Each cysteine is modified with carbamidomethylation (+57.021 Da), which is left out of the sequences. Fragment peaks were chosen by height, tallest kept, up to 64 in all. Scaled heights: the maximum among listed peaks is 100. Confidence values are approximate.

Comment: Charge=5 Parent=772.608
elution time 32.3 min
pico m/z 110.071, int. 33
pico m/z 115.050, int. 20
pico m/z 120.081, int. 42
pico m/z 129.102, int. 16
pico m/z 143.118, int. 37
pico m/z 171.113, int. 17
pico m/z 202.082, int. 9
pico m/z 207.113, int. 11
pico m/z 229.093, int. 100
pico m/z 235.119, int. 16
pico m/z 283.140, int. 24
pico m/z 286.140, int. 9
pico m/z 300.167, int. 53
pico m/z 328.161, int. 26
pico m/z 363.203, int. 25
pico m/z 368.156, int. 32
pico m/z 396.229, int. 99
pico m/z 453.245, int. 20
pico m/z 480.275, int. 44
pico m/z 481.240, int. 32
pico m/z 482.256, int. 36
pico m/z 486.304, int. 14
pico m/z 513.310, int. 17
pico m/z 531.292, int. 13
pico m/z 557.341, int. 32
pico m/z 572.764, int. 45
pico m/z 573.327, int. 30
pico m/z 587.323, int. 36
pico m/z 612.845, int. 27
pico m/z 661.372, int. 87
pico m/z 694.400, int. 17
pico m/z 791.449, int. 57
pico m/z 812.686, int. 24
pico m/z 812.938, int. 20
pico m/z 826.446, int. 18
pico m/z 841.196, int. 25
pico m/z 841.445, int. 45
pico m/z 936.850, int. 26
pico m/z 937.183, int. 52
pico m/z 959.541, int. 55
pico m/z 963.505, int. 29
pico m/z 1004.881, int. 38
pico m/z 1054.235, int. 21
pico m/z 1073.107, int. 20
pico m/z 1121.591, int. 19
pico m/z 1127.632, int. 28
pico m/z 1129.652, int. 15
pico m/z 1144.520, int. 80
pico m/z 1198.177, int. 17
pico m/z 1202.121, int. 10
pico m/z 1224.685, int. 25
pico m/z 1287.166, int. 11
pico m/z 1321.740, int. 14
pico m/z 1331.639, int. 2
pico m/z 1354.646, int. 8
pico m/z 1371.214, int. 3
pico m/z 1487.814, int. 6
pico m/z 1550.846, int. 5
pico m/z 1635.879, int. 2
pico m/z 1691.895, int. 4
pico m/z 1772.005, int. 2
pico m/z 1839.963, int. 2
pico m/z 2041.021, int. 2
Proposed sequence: GGNVGINSFGFGGSNVHIILRPN(+0.98)TQPPPAPAPHATLPR
Confidence in the match: 75%
Next best: GGNVGINSFGFGGSNVHIILRPNTQ(+0.98)PPPAPAPHATLPR 5%
Measured neutral mass: 3858.004 Da
Peak assignments for the leading candidate:
pico m/z 110.071, int. 33 [Imm-H]
pico m/z 115.050, int. 20 [b2]
pico m/z 120.081, int. 42 [Imm-F]
pico m/z 129.102, int. 16 [unassigned]
pico m/z 143.118, int. 37 [int. GI-CO]
pico m/z 171.113, int. 17 [int. GI]
pico m/z 202.082, int. 9 [int. NS]
pico m/z 207.113, int. 11 [unassigned]
pico m/z 229.093, int. 100 [b3]
pico m/z 235.119, int. 16 [int. PH]
pico m/z 283.140, int. 24 [unassigned]
pico m/z 286.140, int. 9 [unassigned]
pico m/z 300.167, int. 53 [a4]
pico m/z 328.161, int. 26 [b4]
pico m/z 363.203, int. 25 [int. PPPA]
pico m/z 368.156, int. 32 [b5-NH3]
pico m/z 396.229, int. 99 [y7²⁺]
pico m/z 453.245, int. 20 [unassigned]
pico m/z 480.275, int. 44 [y9²⁺]
pico m/z 481.240, int. 32 [b6-NH3]
pico m/z 482.256, int. 36 [unassigned]
pico m/z 486.304, int. 14 [y4]
pico m/z 513.310, int. 17 [unassigned]
pico m/z 531.292, int. 13 [int. PPPAPA]
pico m/z 557.341, int. 32 [y5]
pico m/z 572.764, int. 45 [unassigned]
pico m/z 573.327, int. 30 [unassigned]
pico m/z 587.323, int. 36 [unassigned]
pico m/z 612.845, int. 27 [y12²⁺]
pico m/z 661.372, int. 87 [y13²⁺]
pico m/z 694.400, int. 17 [y6]
pico m/z 791.449, int. 57 [y7]
pico m/z 812.686, int. 24 [unassigned]
pico m/z 812.938, int. 20 [unassigned]
pico m/z 826.446, int. 18 [unassigned]
pico m/z 841.196, int. 25 [unassigned]
pico m/z 841.445, int. 45 [unassigned]
pico m/z 936.850, int. 26 [unassigned]
pico m/z 937.183, int. 52 [y27³⁺]
pico m/z 959.541, int. 55 [y9]
pico m/z 963.505, int. 29 [unassigned]
pico m/z 1004.881, int. 38 [unassigned]
pico m/z 1054.235, int. 21 [y30³⁺]
pico m/z 1073.107, int. 20 [y20²⁺]
pico m/z 1121.591, int. 19 [unassigned]
pico m/z 1127.632, int. 28 [y11]
pico m/z 1129.652, int. 15 [y21²⁺]
pico m/z 1144.520, int. 80 [unassigned]
pico m/z 1198.177, int. 17 [y22²⁺]
pico m/z 1202.121, int. 10 [unassigned]
pico m/z 1224.685, int. 25 [y12]
pico m/z 1287.166, int. 11 [unassigned]
pico m/z 1321.740, int. 14 [y13]
pico m/z 1331.639, int. 2 [unassigned]
pico m/z 1354.646, int. 8 [unassigned]
pico m/z 1371.214, int. 3 [unassigned]
pico m/z 1487.814, int. 6 [unassigned]
pico m/z 1550.846, int. 5 [y15]
pico m/z 1635.879, int. 2 [unassigned]
pico m/z 1691.895, int. 4 [unassigned]
pico m/z 1772.005, int. 2 [unassigned]
pico m/z 1839.963, int. 2 [unassigned]
pico m/z 2041.021, int. 2 [unassigned]

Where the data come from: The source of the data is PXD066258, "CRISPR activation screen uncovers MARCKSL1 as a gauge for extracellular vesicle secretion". The specimen is from Homo sapiens. The proteins had been digested by trypsin. Method used for fragmentation: HCD.